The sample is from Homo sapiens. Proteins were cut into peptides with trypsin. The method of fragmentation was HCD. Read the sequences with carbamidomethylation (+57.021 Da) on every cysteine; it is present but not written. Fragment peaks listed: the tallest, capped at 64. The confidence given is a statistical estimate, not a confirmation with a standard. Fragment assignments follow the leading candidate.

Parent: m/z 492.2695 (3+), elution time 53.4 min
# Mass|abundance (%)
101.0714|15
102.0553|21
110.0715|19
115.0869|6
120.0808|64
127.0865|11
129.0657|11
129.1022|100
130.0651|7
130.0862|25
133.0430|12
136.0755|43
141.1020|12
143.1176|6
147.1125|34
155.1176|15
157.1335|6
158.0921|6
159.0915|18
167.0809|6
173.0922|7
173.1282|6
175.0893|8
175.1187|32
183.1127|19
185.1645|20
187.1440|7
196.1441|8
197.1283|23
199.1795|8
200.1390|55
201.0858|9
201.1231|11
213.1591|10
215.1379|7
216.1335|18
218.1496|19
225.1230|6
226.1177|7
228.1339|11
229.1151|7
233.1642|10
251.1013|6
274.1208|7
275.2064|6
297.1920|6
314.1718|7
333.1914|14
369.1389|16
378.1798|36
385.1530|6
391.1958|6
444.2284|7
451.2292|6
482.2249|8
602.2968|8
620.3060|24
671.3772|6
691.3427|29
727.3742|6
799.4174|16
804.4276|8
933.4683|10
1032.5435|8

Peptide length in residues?
Number of residues: 13.

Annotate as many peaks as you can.
147.1125 (y_1+) | 218.1496 (y_2+) | 378.1798 (y_3+) | 620.3060 (y_5+) | 691.3427 (y_6+) | 804.4276 (y_7+) | 933.4683 (y_8+) | 1032.5435 (y_9+) | 228.1339 (b_2+) | 671.3772 (b_6+) | 129.1022 (y_1-H2O+) | 130.0862 (y_1-NH3+) | 201.1231 (y_2-NH3+) | 602.2968 (y_5-H2O+) | 200.1390 (a_2+) | 314.1718 (internal-ELA) | 102.0553 (imm(E)) | 133.0430 (imm(C(cam)))

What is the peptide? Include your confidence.
- NLSKVELAEICAK (prob. 99%)